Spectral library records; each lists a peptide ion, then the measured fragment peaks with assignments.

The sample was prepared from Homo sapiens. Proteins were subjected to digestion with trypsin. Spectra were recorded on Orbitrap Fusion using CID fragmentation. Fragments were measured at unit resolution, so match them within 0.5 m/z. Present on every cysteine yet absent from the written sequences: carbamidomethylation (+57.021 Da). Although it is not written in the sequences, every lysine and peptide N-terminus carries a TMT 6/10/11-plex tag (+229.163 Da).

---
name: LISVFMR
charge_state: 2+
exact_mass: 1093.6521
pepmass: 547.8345
mass_to_charge: [175.19, 230.24, 289.26, 315.37, 343.27, 376.23, 377.05, 431.01, 433.32, 436.06, 456.39, 464.48, 466.43, 468.15, 482.80, 491.34, 493.53, 494.47, 498.18, 499.31, 502.45, 503.51, 504.21, 504.86, 510.09, 512.62, 513.53, 514.97, 520.33, 523.72, 524.77, 525.74, 526.37, 527.45, 530.11, 531.22, 532.84, 533.59, 535.12, 536.11, 539.10, 540.25, 605.58, 624.89, 628.41, 639.19, 642.47, 650.11, 651.12, 699.60, 734.04, 752.27, 753.36, 789.39, 790.78, 814.55, 865.35, 920.26, 936.11, 937.21, 938.21, 939.33, 940.30, 980.91]
y: [7, 14, 8, 7, 17, 18, 6, 5, 12, 10, 10, 6, 4, 10, 13, 27, 6, 5, 6, 11, 8, 6, 8, 7, 5, 10, 6, 5, 10, 9, 12, 6, 19, 13, 26, 8, 8, 13, 6, 14, 100, 9, 6, 17, 5, 12, 31, 8, 5, 5, 5, 23, 5, 40, 5, 4, 9, 13, 7, 29, 19, 10, 10, 4]
assignment: ["y1", null, null, null, "b1", null, null, null, null, "y3-NH3", "b2", null, null, null, null, null, null, null, null, null, null, null, null, null, null, null, null, null, null, null, null, null, null, null, null, null, null, null, "y4-NH3", null, "prec-H2O 2+", null, null, null, null, "y5", "b4", null, null, null, null, "y6", "y6 M+1", "b5", null, null, null, "b6", null, null, null, null, null, null]
Confidence: 0.95

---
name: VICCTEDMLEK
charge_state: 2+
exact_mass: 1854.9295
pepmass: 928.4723
mass_to_charge: [329.32, 376.33, 442.35, 505.24, 613.29, 618.36, 699.89, 749.36, 750.46, 765.30, 766.28, 812.40, 815.07, 826.45, 849.34, 852.63, 857.53, 863.09, 864.16, 877.99, 880.14, 882.87, 884.31, 885.32, 887.74, 888.85, 893.22, 895.54, 896.37, 897.50, 898.48, 900.20, 901.00, 901.70, 902.67, 904.29, 906.72, 908.35, 910.48, 913.17, 914.05, 916.16, 917.20, 919.87, 964.47, 992.05, 993.15, 1094.31, 1107.26, 1108.28, 1174.50, 1238.32, 1254.37, 1351.47, 1414.48, 1480.71, 1527.74, 1528.73, 1626.91, 1697.88, 1698.86, 1699.88, 1700.92, 1701.97]
y: [26, 37, 22, 19, 16, 20, 15, 100, 15, 35, 18, 16, 65, 22, 26, 18, 45, 17, 42, 15, 17, 41, 22, 15, 30, 15, 31, 16, 26, 19, 21, 21, 19, 38, 18, 15, 66, 19, 61, 18, 16, 18, 20, 29, 23, 28, 22, 21, 82, 23, 17, 27, 24, 19, 49, 40, 51, 15, 16, 36, 30, 23, 28, 28]
assignment: ["b1", "y1", "b2", "y2", null, "y3", null, "y4", "y4 M+1", null, null, null, null, null, null, null, null, null, "y5", null, null, null, null, null, null, null, null, null, null, null, null, null, null, null, null, null, null, null, null, null, null, null, null, null, null, null, null, "y7", "b7", "b7 M+1", null, "b8", "y8", "b9", "y9", "b10", "y10", "y10 M+1", null, null, null, null, null, null]
Confidence: 0.99

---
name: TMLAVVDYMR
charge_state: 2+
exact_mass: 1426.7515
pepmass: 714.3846
mass_to_charge: [331.24, 376.29, 433.36, 462.25, 469.24, 470.20, 477.27, 510.30, 557.55, 575.27, 593.31, 618.61, 620.43, 646.22, 658.26, 667.71, 670.16, 673.23, 675.18, 676.07, 679.47, 683.24, 685.22, 686.25, 687.73, 690.23, 691.42, 692.85, 694.21, 696.35, 697.24, 698.83, 700.71, 702.30, 703.38, 704.30, 705.52, 724.11, 725.49, 745.45, 754.89, 756.22, 782.17, 803.17, 831.87, 832.80, 840.13, 844.19, 853.20, 854.27, 855.35, 869.78, 870.86, 882.66, 894.43, 918.33, 959.67, 966.35, 1097.21, 1122.32, 1270.33, 1271.36, 1272.32, 1273.29]
y: [7, 15, 11, 10, 67, 9, 9, 10, 9, 14, 14, 15, 11, 27, 9, 18, 9, 7, 7, 7, 32, 18, 9, 10, 24, 8, 15, 54, 13, 25, 10, 12, 37, 17, 20, 12, 50, 10, 8, 28, 10, 17, 12, 7, 12, 7, 11, 14, 16, 8, 8, 11, 16, 10, 7, 9, 100, 15, 12, 8, 12, 7, 8, 8]
assignment: ["b1", null, null, "b2", "y3", "y3 M+1", null, null, null, "b3", null, null, null, "b4", null, null, null, null, null, null, null, "y5", null, null, null, null, null, null, null, null, null, null, null, null, null, null, "prec-H2O 2+", null, null, "b5", null, null, "y6", null, null, null, null, null, "y7", "y7 M+1", null, null, null, null, null, null, "b7", "y8", null, "b8", null, null, null, null]
Confidence: 0.99

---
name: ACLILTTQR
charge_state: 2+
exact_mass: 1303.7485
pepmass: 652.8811
mass_to_charge: [230.21, 301.24, 376.29, 461.15, 488.17, 491.27, 505.32, 546.17, 574.29, 575.29, 579.16, 587.19, 591.83, 595.43, 596.97, 600.05, 607.93, 609.28, 611.47, 613.47, 618.44, 621.37, 622.27, 623.30, 626.77, 629.35, 631.29, 632.27, 635.39, 636.28, 637.34, 638.36, 639.28, 641.49, 642.60, 644.49, 687.12, 688.31, 731.30, 732.37, 734.20, 765.25, 771.90, 782.26, 800.33, 801.37, 817.85, 818.95, 845.44, 856.01, 900.26, 901.33, 902.40, 916.31, 985.39, 1004.10, 1005.40, 1076.29, 1131.28, 1147.30, 1148.31, 1149.30, 1150.33, 1151.27]
y: [20, 11, 22, 12, 10, 15, 13, 9, 25, 24, 11, 17, 10, 10, 11, 23, 14, 12, 12, 12, 95, 39, 26, 32, 19, 12, 94, 84, 35, 18, 33, 24, 11, 52, 13, 100, 38, 38, 9, 16, 14, 10, 23, 13, 23, 37, 12, 11, 13, 13, 9, 16, 28, 13, 11, 10, 30, 19, 9, 23, 38, 32, 18, 23]
assignment: [null, "b1", null, "b2", "y4-NH3", null, "y4", "a3", "b3", null, null, null, null, null, null, null, null, null, null, null, "y5", null, null, null, null, null, null, null, null, null, null, null, null, null, null, null, "b4", null, "y6", null, null, null, null, null, "b5", null, null, null, null, null, null, "b6", null, null, null, null, null, null, null, null, null, null, null, null]
Confidence: 0.99

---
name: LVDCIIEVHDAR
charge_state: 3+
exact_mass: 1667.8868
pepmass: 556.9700
mass_to_charge: [246.18, 299.23, 355.05, 361.23, 368.29, 370.14, 376.31, 407.17, 416.20, 420.19, 442.44, 444.20, 448.52, 457.28, 463.93, 472.41, 486.38, 492.58, 497.03, 498.52, 507.72, 512.11, 519.84, 521.75, 523.02, 523.89, 525.16, 529.30, 530.65, 534.19, 534.87, 535.50, 536.81, 539.26, 540.68, 543.01, 544.38, 545.24, 546.08, 547.47, 548.28, 549.02, 550.99, 597.31, 598.39, 626.27, 641.49, 655.26, 671.75, 672.40, 673.11, 712.50, 717.26, 726.22, 727.36, 744.50, 745.10, 768.25, 813.25, 830.51, 839.61, 843.28, 943.32, 996.28]
y: [10, 4, 3, 2, 4, 3, 5, 5, 6, 4, 4, 21, 5, 4, 7, 3, 2, 6, 7, 24, 4, 2, 3, 11, 3, 5, 8, 17, 4, 4, 2, 3, 6, 16, 11, 7, 3, 3, 5, 3, 100, 6, 2, 10, 3, 4, 3, 5, 4, 2, 2, 40, 9, 13, 4, 9, 4, 3, 3, 17, 7, 3, 3, 3]
assignment: ["y2", null, null, "y3", null, null, null, null, null, "y7 2+", "b2", null, null, null, null, null, null, null, null, "y4", null, null, null, null, null, null, null, "a3", null, null, null, null, null, "b3-H2O", null, null, null, null, null, null, null, null, null, "y5", "y5 M+1", null, null, null, null, null, null, "b10 2+", "b4", "y6", "y6 M+1", null, null, null, null, "b5", null, null, null, null]
Confidence: 0.99